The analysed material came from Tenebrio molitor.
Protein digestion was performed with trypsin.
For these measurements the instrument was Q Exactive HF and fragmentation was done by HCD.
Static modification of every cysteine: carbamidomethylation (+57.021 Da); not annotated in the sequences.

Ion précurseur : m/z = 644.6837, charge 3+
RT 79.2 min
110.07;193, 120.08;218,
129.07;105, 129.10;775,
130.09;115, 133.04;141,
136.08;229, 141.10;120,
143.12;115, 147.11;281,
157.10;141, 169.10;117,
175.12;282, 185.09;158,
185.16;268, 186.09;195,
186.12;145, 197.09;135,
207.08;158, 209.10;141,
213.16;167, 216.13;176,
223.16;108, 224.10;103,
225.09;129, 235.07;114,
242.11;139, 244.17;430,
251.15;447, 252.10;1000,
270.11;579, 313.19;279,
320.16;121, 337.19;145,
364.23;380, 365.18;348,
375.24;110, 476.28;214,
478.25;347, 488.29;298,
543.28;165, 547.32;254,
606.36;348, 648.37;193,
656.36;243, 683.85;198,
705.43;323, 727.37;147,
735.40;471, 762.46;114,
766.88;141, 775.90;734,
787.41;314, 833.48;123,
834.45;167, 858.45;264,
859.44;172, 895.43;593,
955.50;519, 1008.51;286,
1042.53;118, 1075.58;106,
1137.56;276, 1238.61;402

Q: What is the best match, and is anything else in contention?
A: LHIIEVGQSPAGNQPFPK (99%)

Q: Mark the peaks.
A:
m/z 110.07: imm H
m/z 120.08: imm F
m/z 129.10: y1-H2O
m/z 130.09: y1-NH3
m/z 147.11: y1
m/z 223.16: a2
m/z 244.17: y2
m/z 251.15: b2
m/z 364.23: b3
m/z 478.25: y9(2+)
m/z 488.29: y4
m/z 606.36: b5
m/z 705.43: b6
m/z 775.90: y15-H2O(2+)
m/z 787.41: y7
m/z 858.45: y8
m/z 955.50: y9
m/z 1042.53: y10

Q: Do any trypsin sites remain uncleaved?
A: None.

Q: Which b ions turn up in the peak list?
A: b2, b3, b5 and b6.